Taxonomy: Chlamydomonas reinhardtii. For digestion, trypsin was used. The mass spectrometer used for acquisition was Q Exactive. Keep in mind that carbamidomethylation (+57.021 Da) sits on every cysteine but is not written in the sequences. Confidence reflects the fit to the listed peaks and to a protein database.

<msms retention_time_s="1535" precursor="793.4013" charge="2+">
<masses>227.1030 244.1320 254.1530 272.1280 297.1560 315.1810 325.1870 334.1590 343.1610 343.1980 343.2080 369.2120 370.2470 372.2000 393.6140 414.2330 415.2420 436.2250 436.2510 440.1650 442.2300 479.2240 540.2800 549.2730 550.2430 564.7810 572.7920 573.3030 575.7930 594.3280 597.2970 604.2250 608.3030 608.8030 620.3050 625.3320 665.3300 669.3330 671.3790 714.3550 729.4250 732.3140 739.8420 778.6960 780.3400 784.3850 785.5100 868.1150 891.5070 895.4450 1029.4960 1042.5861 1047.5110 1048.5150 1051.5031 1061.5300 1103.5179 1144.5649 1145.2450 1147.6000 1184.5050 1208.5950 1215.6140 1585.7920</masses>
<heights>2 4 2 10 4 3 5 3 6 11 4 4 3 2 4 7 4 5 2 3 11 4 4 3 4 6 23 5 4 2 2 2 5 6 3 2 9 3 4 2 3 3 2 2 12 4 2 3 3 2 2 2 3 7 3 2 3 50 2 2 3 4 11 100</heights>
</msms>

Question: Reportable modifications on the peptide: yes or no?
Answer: Yes, it carries deamidation on N2.

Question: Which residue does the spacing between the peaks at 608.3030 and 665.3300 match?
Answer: Observed 57.0270, residue mass 57.0215, matched to glycine (G).

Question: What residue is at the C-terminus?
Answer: K = lysine.

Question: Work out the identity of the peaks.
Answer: 244.1320 = a3+, 272.1280 = b3+, 325.1870 = int GVAP, 343.1610 = int N(+0.98)GVA, 414.2330 = a5+, 436.2250 = y4+, 442.2300 = b5+, 572.7920 = y12++, 608.3030 = y6+, 665.3300 = y7+, 780.3400 = y8+, 784.3850 = precursor-H2O++, 1029.4960 = y11-H2O+, 1047.5110 = y11+, 1061.5300 = b12-H2O+, 1144.5649 = y12+, 1215.6140 = y13+, 1585.7920 = precursor+

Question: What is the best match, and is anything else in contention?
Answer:
1. VN(+0.98)GVAPGPIDGTAGMTK 0.95

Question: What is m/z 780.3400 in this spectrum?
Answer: Identity of m/z 780.3400: y8+ - the last 8 residues (DGTAGMTK), charge 1+.